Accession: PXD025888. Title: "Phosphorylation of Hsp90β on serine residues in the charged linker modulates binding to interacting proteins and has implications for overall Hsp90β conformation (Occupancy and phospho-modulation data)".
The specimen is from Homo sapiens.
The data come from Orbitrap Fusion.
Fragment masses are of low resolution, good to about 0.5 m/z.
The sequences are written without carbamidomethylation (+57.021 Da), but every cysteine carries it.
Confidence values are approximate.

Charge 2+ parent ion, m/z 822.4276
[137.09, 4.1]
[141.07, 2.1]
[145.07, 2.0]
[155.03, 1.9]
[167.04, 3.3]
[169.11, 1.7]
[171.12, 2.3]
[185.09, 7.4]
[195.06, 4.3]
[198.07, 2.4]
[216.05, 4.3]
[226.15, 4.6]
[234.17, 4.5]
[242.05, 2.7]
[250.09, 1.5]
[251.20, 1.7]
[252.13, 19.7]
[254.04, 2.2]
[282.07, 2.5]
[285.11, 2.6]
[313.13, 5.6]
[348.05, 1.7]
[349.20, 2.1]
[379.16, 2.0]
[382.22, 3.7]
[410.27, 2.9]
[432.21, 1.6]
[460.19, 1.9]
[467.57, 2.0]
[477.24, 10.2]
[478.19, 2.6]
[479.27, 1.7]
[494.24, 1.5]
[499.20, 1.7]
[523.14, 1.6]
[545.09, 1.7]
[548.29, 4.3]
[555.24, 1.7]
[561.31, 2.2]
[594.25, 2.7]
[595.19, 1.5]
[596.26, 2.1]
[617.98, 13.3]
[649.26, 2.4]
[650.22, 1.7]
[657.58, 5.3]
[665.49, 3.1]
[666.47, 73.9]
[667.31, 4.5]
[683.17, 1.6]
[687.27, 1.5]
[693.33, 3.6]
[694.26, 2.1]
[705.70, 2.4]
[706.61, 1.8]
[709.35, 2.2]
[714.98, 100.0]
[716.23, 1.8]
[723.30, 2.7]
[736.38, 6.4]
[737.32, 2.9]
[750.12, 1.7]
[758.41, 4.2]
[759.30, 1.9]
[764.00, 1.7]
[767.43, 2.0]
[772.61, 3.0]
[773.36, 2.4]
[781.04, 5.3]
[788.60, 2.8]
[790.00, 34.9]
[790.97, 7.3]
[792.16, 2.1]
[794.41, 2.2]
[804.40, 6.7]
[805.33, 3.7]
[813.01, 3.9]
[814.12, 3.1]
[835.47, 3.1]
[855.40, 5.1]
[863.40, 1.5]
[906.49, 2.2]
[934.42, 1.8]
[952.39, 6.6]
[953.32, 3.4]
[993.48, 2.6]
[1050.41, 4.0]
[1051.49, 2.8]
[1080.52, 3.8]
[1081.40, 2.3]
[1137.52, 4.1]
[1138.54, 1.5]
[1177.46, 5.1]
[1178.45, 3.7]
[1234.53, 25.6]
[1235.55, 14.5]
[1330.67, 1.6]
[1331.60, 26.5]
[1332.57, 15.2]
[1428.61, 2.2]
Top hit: SGAPPPSGSAVSTAPQPK[+8.0142]
How sure: 99%
Alternative assignments: none found
PTMs: a heavy SILAC label on K18; Bond coverage: 14 of 17; Source protein: SRSF protein kinase 1 (SRPK1, Q96SB4); Protein positions: 241-258; Organism: Homo sapiens; Order not fixed by the main ion series: S1-G2, P15-Q16, P17-K18
Assigned peaks:
252.13	y2
477.24	y4
548.29	y5
649.26	y6
736.38	y7
835.47	y8
906.49	y9
993.48	y10
1137.52	y12
1234.53	y13
617.98	y13 2+
1331.60	y14
666.47	y14 2+
714.98	y15 2+
145.07	b2
216.05	b3
313.13	b4
410.27	b5
594.25	b7
137.09	y1-H2O
234.17	y2-H2O
198.07	b3-H2O
285.11	a4
382.22	a5
478.19	y4 isotope
737.32	y7 isotope
1138.54	y12 isotope
1235.55	y13 isotope
1332.57	y14 isotope